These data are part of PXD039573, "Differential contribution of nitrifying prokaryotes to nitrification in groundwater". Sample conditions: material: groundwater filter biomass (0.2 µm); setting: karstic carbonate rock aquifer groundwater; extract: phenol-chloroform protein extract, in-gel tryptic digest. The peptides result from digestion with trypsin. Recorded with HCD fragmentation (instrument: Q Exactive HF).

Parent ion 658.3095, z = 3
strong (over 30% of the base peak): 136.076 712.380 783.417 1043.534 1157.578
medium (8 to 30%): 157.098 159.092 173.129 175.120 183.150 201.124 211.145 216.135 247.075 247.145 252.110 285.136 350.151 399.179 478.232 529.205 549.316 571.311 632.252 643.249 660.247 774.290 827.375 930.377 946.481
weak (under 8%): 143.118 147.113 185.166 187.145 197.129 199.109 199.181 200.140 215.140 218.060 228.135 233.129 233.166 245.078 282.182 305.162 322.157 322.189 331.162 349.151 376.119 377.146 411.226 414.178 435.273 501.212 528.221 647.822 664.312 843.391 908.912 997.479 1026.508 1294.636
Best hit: GVMDEFHNPYAYNLFR, 0.99
Modifications: none; Molecular formula: C91H125N23O25S; Theoretical neutral mass: 1971.8938 Da; Explained intensity: 63%; Bonds covered: 12 of 15; Measured neutral mass: 1971.907 Da; Residues the ladder does not order: G1-V2, D4-F6
Labelled peaks:
y1: 175.120
y2: 322.189
y3: 435.273
y4: 549.316
y5: 712.380
y6: 783.417
y7: 946.481
y8: 1043.534
y9: 1157.578
y10: 1294.636
y10(2+): 647.822
y13(2+): 843.391
y14(2+): 908.912
b2: 157.098
b8: 930.377
y2-NH3: 305.162
y8-NH3: 1026.508
int. NL-CO: 200.140
int. NL: 228.135
int. DE: 245.078
int. MD: 247.075
int. HN: 252.110
int. FH: 285.136
int. AYN: 349.151
int. MDE: 376.119
int. FHN: 399.179
int. EFH: 414.178
int. EFHN: 528.221
int. DEFH: 529.205
imm. Y: 136.076